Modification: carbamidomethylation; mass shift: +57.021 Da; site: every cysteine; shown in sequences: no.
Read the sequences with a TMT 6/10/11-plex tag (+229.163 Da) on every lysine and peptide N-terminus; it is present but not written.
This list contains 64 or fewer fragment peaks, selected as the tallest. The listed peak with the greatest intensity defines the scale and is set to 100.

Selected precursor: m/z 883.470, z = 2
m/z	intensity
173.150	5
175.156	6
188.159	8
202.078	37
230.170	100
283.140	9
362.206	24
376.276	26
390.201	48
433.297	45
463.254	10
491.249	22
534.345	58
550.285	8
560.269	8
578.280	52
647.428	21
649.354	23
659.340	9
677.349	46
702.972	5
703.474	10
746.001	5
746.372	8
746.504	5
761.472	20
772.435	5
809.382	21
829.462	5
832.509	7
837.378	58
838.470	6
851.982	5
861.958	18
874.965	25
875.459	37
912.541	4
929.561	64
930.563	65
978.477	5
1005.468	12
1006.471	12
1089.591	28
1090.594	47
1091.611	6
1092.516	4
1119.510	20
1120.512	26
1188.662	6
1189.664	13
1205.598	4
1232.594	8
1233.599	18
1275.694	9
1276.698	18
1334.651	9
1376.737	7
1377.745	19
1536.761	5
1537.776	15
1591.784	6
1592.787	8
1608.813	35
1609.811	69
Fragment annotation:
* 230.17 = intact tag
* 283.14 = internal PAN
* 362.21 = a1
* 376.28 = y1
* 390.20 = b1
* 433.30 = y2
* 463.25 = a2
* 491.25 = b2
* 534.35 = y3
* 550.29 = a3
* 560.27 = b3-18
* 578.28 = b3
* 647.43 = y4
* 649.35 = a4
* 659.34 = b4-18
* 677.35 = b4
* 761.47 = y5
* 809.38 = a5
* 832.51 = y6
* 837.38 = b5
* 874.97 = precursor-17(2+)
* 875.46 = precursor-17(2+) M+1
* 912.54 = y7-17
* 929.56 = y7
* 930.56 = y7 M+1
* 1005.47 = b7
* 1006.47 = b7 M+1
* 1089.59 = y8
* 1119.51 = b8
* 1120.51 = b8 M+1
* 1188.66 = y9
* 1232.59 = b9
* 1275.69 = y10
* 1376.74 = y11
ID: CTSVCPANITGK
ID confidence: very strong
Mods: only the fixed ones
Formula: C68[13C]8H130N18[15N]2O23S2
Intensity explained: 70%
Backbone bonds with an ion: 11 of 11
Order not fixed by the main ion series: none

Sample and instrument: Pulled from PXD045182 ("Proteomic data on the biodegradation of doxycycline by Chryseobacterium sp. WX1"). Organism(s): Chryseobacterium sp. P567. Cells lysed in 8 M urea/1% SDS with sonication, BCA quantified, reduced, alkylated, digested; peptides TMT-labelled, pooled, fractionated by high-pH C18 UPLC; fractions analysed on Orbitrap Exploris 480. Sample conditions: strain: WX1; material: cells; time: 24 h; medium: doxycycline degradation medium. Protease: trypsin. Data were collected with HCD fragmentation on Orbitrap Exploris 480.